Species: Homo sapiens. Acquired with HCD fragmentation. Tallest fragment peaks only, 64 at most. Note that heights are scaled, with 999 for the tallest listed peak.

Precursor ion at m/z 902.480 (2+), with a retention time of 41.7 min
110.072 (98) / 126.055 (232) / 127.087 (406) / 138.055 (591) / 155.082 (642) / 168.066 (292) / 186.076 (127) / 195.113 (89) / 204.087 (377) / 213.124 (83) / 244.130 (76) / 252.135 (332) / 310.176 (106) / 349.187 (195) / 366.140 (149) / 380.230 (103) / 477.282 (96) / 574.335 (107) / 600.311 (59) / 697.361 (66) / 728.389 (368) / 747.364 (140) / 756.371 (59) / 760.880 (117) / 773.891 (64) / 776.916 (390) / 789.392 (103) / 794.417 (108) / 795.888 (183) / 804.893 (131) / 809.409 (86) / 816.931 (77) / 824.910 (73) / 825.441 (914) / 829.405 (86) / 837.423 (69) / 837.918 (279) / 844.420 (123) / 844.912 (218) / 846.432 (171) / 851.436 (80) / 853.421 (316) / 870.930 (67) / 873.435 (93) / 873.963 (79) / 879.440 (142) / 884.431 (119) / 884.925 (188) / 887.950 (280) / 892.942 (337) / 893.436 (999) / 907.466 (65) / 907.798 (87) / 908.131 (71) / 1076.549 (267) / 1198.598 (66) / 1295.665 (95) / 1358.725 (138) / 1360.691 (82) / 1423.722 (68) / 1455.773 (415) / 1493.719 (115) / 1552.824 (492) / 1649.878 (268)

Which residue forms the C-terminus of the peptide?
Lysine, K.

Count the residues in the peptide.
Length: 19 residues.

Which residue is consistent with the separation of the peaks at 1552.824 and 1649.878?
Peak-to-peak difference 97.054; matches proline (P), residue mass 97.053.

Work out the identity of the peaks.
y17^2: 825.441
b2: 155.082
y16: 1552.824
y15: 1455.773
a2: 127.087
y16^2: 776.916
y15^2: 728.389
b3: 252.135
y17: 1649.878
y11: 1076.549
b4: 349.187
y14: 1358.725
y8: 794.417
int(PPPPGK): 574.335
int(PPGK): 380.230
int(PPPGK): 477.282
int(PP): 195.113
y9: 851.436
y18^2: 873.963
y17-NH3^2: 816.931
y2-NH3: 244.130
y7: 697.361
b7: 600.311

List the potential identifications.
#1 GPPPPPGKPQGPPPQGGNK (almost certain)

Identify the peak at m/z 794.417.
For m/z 794.417, the assignment is y8: the last 8 residues (PPPQGGNK), charge 1+.